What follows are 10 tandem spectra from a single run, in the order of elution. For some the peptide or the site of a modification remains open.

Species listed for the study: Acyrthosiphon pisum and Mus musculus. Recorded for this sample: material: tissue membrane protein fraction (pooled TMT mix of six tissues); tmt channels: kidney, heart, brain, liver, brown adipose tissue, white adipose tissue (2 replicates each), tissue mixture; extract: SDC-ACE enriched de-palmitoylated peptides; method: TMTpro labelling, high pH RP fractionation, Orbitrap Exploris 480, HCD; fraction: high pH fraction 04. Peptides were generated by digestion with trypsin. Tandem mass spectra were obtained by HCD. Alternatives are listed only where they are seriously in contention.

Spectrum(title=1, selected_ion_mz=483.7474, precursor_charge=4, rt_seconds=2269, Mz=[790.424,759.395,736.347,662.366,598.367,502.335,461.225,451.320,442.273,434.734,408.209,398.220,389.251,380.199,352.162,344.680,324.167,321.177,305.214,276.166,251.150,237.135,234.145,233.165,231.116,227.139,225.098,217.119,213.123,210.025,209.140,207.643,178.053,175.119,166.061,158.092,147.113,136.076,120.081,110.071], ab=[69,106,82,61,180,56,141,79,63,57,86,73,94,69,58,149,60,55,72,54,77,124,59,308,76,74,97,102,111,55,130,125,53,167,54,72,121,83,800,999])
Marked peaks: 175.119: y1 | 276.166: y2 | 389.251: y3 | 502.335: y4 | 662.366: y5 | 790.424: y6 | 442.273: b1 | 759.395: b4 | 380.199: b4++ | 158.092: y1-NH3 | 110.071: Imm-H | 305.214: intact tag
Ranked matches:
  [+304.2071]-HTTDHPM[+15.9949]QC[+57.0215]ILTR via the M+2 peak: strong, 90%
  [+304.2071]-HTTDHP[+15.9949]MQC[+57.0215]ILTR via the M+2 peak: very weak, 5%
Localization is not certain.
Formula: C74[13C]7H133N23[15N]2O25S2; Cleavages seen: 8 of 12; Measured neutral mass: 1930.960 Da (M+2 peak)

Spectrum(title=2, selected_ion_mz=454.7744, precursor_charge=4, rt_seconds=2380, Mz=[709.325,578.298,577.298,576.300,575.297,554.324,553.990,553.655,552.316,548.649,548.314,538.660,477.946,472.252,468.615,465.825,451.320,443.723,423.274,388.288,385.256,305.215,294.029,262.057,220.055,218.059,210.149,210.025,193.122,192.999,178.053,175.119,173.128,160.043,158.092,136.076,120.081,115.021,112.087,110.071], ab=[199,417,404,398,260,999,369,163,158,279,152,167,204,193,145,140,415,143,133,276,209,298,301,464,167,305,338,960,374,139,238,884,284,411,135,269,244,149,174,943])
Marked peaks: 175.119: y1 | 385.256: y3 | 465.825: y5++ | 472.252: b4 | 443.723: b7++ | 477.946: b9+++ | 158.092: y1-NH3 | 112.087: Imm-R-NH3 | 305.215: intact tag
Ranked matches:
  RTVDREELK[+304.2071]PIR: moderate, 80%
  something else: very weak, 20%
Measured neutral mass: 1815.068 Da

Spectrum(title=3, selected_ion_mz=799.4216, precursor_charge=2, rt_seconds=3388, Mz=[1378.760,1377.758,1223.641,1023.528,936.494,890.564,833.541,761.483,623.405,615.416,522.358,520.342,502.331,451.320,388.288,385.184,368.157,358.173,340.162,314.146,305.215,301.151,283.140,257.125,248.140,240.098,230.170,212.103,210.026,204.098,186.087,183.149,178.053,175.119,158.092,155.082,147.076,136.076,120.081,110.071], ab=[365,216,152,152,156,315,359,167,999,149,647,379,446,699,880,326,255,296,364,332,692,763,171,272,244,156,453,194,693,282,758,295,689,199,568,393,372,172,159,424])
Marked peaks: 147.076: y1 | 204.098: y2 | 301.151: y3 | 358.173: y4 | 186.087: y2-H2O | 283.140: y3-H2O | 340.162: y4-H2O | 936.494: b5-NH3 | 1023.528: b6-NH3 | 1223.641: b8-NH3 | 248.140: a2 | 120.081: Imm-F | 305.215: intact tag
Ranked matches:
  QFMNK[+304.2071]SLSGPGQ: strong, 85%
  something else: very weak, 15%
Formula: C63[13C]7H113N17[15N]2O21S; Cleavages seen: 4 of 11; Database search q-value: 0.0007; Measured neutral mass: 1596.829 Da

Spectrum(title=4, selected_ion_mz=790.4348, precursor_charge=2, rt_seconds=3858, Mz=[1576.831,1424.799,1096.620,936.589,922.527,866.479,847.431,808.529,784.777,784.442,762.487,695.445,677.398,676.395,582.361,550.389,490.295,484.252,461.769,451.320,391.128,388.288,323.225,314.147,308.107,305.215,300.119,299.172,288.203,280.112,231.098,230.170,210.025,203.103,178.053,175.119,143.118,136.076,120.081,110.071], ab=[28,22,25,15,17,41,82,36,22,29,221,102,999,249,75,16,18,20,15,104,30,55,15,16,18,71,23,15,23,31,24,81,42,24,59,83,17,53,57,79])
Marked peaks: 451.320: y1 | 582.361: y2 | 695.445: y3 | 808.529: y4 | 936.589: y5 | 1096.620: y6 | 299.172: b3 | 484.252: b5 | 143.118: a2 | 305.215: intact tag
Ranked matches:
  AVQNAC[+57.0215]QILMK[+304.2071]: strong, 90%
Formula: C61[13C]7H119N17[15N]2O19S2; Cleavages seen: 7 of 10; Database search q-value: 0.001; Measured neutral mass: 1578.855 Da

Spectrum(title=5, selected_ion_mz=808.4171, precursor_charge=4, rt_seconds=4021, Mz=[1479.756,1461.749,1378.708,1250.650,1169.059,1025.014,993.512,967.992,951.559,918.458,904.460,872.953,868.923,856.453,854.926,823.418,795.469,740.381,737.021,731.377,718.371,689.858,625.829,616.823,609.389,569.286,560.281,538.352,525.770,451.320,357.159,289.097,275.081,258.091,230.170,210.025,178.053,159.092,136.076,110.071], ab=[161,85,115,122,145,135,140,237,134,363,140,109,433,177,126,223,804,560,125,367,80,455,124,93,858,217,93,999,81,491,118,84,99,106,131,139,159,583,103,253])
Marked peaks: 451.320: y1 | 538.352: y2 | 609.389: y3 | 795.469: y4 | 951.559: y6 | 856.453: b8 | 993.512: b9 | 525.770: b10++ | 569.286: b11++ | 1250.650: b12 | 625.829: b12++ | 1378.708: b13 | 689.858: b13++ | 1479.756: b14 | 740.381: b14++ | 868.923: b16++ | 918.458: b17++ | 967.992: b18++ | 1025.014: b19++ | 737.021: b20+++ | 1169.059: b22++ | 560.281: b11-H2O++ | 616.823: b12-H2O++ | 1461.749: b14-H2O | 731.377: b14-H2O++ | 258.091: PC[+57.0215] internal | 275.081: NC[+57.0215] internal | 289.097: C[+57.0215]AG internal | 357.159: PC[+57.0215]V internal | 110.071: Imm-H | 159.092: Imm-W
Ranked matches:
  RVAAVETEHGSIQTPC[+57.0215]VVNC[+57.0215]AGVWASK[+304.2071]: very strong, 99%
Formula: C132[13C]7H225N39[15N]2O43S2; Cleavages seen: 18 of 26; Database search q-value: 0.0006; Measured neutral mass: 3229.639 Da

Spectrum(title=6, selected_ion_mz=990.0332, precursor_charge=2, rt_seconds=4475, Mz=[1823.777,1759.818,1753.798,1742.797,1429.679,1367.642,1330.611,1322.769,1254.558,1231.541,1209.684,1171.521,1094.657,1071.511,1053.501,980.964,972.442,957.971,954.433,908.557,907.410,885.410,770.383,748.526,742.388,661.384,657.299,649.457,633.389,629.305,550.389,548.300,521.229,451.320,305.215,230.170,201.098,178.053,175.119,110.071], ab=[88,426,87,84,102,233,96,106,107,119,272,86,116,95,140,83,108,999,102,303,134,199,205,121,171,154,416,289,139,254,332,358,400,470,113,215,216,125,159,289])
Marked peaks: 451.320: y1 | 550.389: y2 | 649.457: y3 | 748.526: y4 | 908.557: y5 | 1094.657: y7 | 1209.684: y8 | 1322.769: y9 | 657.299: b6 | 770.383: b7 | 885.410: b8 | 972.442: b9 | 1071.511: b10 | 1231.541: b11 | 1330.611: b12 | 1429.679: b13 | 954.433: b9-H2O | 1053.501: b10-H2O | 629.305: a6 | 742.388: a7 | 110.071: Imm-H | 305.215: intact tag
Ranked matches:
  FGISDHIDSVC[+57.0215]VVVK[+304.2071]: very strong, 99%
Formula: C82[13C]7H144N20[15N]2O26S; Cleavages seen: 9 of 14; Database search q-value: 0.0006; Measured neutral mass: 1978.052 Da

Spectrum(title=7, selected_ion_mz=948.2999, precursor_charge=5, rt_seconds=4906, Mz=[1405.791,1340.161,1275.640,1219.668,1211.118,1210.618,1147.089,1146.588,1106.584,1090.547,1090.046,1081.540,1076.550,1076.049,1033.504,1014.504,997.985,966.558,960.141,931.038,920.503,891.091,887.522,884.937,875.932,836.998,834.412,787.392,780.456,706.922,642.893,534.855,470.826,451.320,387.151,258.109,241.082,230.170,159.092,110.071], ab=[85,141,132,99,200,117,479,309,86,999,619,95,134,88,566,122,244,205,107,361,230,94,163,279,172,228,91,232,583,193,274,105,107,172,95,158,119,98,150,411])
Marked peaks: 451.320: y1 | 470.826: y3++ | 534.855: y4++ | 642.893: y6++ | 706.922: y7++ | 780.456: y8++ | 836.998: y9++ | 887.522: y10++ | 931.038: y11++ | 966.558: y12++ | 834.412: b15++ | 884.937: b16++ | 997.985: b18++ | 1033.504: b19++ | 1090.046: b20++ | 1146.588: b21++ | 1210.618: b22++ | 875.932: b16-H2O++ | 1081.540: b20-NH3++ | 258.109: QE internal | 387.151: QEE internal | 110.071: Imm-H | 1090.547: b20++ M+1 | 1147.089: b21++ M+1 | 1211.118: b22++ M+1
Ranked matches:
  MREGLNVSEALQTHTTPEALIQEEQASTIFQSEQGK[+304.2071]K[+304.2071]: strong, 90%
Formula: C191[13C]14H336N52[15N]4O69S; Cleavages seen: 17 of 36; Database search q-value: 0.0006; Measured neutral mass: 4736.463 Da

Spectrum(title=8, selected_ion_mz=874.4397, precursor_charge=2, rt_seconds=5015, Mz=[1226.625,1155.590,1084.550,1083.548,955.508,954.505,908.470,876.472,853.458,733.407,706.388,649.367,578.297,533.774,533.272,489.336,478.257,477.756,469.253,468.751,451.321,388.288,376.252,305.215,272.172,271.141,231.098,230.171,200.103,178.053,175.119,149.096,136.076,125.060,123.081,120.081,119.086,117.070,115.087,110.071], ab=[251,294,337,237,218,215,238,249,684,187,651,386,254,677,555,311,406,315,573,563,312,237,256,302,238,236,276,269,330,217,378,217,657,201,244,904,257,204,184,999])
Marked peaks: 376.252: b1 | 489.336: b2 | 649.367: b3 | 706.388: b4 | 853.458: b5 | 954.505: b6 | 1083.548: b7 | 271.141: AAQ internal | 120.081: Imm-F | 136.076: Imm-Y | 305.215: intact tag | 955.508: b6 M+1
Ranked matches:
  [+304.2071]-ALC[+57.0215]GFTEAAAQAAY: very strong, 99%
Formula: C71[13C]7H119N17[15N]2O24S; Cleavages seen: 7 of 13; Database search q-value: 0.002; Measured neutral mass: 1746.865 Da

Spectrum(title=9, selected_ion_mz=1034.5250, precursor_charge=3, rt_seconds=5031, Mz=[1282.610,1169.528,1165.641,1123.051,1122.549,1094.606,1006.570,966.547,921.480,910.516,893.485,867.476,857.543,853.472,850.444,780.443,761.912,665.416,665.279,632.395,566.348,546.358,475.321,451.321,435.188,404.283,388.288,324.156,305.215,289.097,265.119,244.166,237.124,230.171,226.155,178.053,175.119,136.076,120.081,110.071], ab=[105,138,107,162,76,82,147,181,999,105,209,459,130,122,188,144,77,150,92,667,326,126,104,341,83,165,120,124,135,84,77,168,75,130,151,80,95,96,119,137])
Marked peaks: 451.321: y1 | 566.348: y2 | 665.416: y3 | 780.443: y4 | 867.476: y5 | 966.547: y6 | 1094.606: y7 | 1165.641: y8 | 265.119: b2 | 850.444: y5-NH3 | 435.188: b4-H2O | 237.124: a2 | 324.156: a3 | 136.076: Imm-Y | 305.215: intact tag
Ranked matches:
  TYSTINPTDGSVIC[+57.0215]QVSLAQVSDVDK[+304.2071]: strong, 90%
Formula: C126[13C]7H218N32[15N]2O48S; Cleavages seen: 9 of 25; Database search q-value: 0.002; Measured neutral mass: 3100.553 Da

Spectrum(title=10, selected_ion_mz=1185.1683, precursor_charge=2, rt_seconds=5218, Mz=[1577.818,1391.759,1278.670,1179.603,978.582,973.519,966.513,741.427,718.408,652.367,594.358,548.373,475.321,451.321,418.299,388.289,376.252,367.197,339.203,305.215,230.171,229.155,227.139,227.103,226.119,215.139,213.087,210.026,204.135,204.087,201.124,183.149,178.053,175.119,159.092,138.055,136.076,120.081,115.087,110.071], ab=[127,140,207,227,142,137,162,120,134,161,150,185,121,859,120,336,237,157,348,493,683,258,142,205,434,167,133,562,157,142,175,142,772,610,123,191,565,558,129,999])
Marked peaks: 451.321: y1 | 978.582: y6 | 1179.603: b8 | 1278.670: b9 | 1391.759: b10 | 1577.818: b12 | 305.215: intact tag
Ranked matches:
  SGELK[+304.2071]C[+57.0215]EAVIADILDK[+304.2071]: moderate, 80%
  something else: very weak, 20%
Measured neutral mass: 2368.322 Da